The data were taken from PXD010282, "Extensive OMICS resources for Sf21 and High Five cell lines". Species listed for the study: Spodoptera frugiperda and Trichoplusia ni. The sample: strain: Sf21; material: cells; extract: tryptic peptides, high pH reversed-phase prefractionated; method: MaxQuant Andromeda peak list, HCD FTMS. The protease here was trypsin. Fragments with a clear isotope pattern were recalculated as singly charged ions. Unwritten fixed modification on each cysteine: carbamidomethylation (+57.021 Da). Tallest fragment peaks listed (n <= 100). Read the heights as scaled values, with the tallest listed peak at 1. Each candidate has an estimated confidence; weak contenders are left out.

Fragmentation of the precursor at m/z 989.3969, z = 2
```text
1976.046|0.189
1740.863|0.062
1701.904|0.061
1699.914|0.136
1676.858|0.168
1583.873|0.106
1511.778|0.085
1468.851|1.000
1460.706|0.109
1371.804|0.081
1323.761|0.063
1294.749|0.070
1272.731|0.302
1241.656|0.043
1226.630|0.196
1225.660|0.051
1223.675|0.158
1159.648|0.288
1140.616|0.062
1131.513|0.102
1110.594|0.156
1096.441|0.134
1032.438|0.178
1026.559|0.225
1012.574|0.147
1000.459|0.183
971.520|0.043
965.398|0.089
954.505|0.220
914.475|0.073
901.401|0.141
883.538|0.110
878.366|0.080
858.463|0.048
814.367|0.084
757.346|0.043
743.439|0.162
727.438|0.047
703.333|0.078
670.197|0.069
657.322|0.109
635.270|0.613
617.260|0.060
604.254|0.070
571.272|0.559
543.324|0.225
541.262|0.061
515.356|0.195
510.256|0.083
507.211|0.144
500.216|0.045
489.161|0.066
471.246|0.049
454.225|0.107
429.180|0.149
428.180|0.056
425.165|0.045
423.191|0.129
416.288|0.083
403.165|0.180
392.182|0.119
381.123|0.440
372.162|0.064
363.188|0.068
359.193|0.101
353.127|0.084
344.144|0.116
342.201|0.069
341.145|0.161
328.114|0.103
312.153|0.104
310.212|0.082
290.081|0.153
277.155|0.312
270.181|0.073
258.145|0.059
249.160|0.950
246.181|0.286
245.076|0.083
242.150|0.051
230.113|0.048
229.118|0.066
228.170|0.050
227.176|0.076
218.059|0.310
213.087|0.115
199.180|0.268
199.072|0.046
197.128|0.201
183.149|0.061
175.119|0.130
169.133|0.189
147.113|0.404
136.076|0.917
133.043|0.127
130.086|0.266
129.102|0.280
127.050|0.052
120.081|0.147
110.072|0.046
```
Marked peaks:
147.113: y1 +K
423.191: y3 +M[Oxidation]E
635.270: y5 +PD
878.366: y7 +GW
965.398: y8 +S
1096.441: y9 +M
218.059: b2 +CG
381.123: b3 +Y
670.197: b5 +CE
129.102: y1-H2O
130.086: y1-NH3
258.145: y2-H2O
359.193: y3-CH4SO
571.272: y5-CH4SO
617.260: y5-H2O
757.346: y6-CH4SO
814.367: y7-CH4SO
901.401: y8-CH4SO
1032.438: y9-CH4SO
1131.513: y10-CH4SO
133.043: a1
353.127: a3
342.201: int. ELV
403.165: int. CEL
136.076: imm Y
Ranked matches:
#1 CGYCELVMSGWPDM[Oxidation]EK: 99%
Theoretical neutral mass: 1976.7777 Da
Precursor mass error: +0.8 ppm
Backbone bonds with an ion: 9 of 15
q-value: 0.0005
Measured neutral mass: 1976.779 Da
Stretches of unproven order: C1-G2, C4-E5, L6-V7, G10-W11, P12-D13, M14-E15